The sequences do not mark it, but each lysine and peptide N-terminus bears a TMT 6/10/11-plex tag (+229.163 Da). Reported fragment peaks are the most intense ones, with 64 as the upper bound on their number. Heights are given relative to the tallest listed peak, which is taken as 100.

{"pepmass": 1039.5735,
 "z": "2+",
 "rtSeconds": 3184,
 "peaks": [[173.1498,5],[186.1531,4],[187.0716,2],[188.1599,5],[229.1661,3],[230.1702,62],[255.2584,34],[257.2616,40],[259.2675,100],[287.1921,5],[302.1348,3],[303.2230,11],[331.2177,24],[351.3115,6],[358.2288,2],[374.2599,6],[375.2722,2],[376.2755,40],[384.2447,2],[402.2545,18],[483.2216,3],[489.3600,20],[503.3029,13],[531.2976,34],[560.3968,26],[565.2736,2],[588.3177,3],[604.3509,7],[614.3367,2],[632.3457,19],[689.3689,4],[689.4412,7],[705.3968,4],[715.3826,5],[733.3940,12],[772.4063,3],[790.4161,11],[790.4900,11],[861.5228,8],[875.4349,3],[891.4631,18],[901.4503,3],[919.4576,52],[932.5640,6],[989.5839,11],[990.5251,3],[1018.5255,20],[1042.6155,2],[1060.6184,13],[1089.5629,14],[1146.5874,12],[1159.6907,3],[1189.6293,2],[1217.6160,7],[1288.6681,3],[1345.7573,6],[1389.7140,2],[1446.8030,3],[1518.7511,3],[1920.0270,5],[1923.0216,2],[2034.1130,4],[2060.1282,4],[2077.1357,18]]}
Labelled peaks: 376.2755: y1, 489.3600: y2, 560.3968: y3, 689.4412: y4, 790.4900: y5, 861.5228: y6, 932.5640: y7, 989.5839: y8, 1060.6184: y9, 1159.6907: y10, 1345.7573: y12, 1446.8030: y13, 331.2177: b1, 402.2545: b2, 531.2976: b3, 632.3457: b4, 733.3940: b5, 790.4161: b6, 919.4576: b7, 1018.5255: b8, 1089.5629: b9, 1146.5874: b10, 1217.6160: b11, 1288.6681: b12, 1389.7140: b13, 1518.7511: b14, 1042.6155: y9-H2O, 384.2447: b2-H2O, 614.3367: b4-H2O, 715.3826: b5-H2O, 772.4063: b6-H2O, 901.4503: b7-H2O, 303.2230: a1, 374.2599: a2, 503.3029: a3, 604.3509: a4, 705.3968: a5, 891.4631: a7, 990.5251: a8, 1189.6293: a11, 187.0716: GE internal, 302.1348: AET internal, 230.1702: tag ion
Top hit: TAETTGEVAGAATEALK
Estimated confidence: 99%
Mods: only the fixed ones | Observed mass: 2077.132 Da | Order not shown by the fragments: none

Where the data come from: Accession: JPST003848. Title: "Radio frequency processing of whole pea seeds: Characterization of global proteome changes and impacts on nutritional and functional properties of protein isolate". The sample derives from Lathyrus oleraceus subsp. oleraceus. Sample conditions: material: seed protein isolate. Protease for the digest: trypsin. The instrument used was Q Exactive.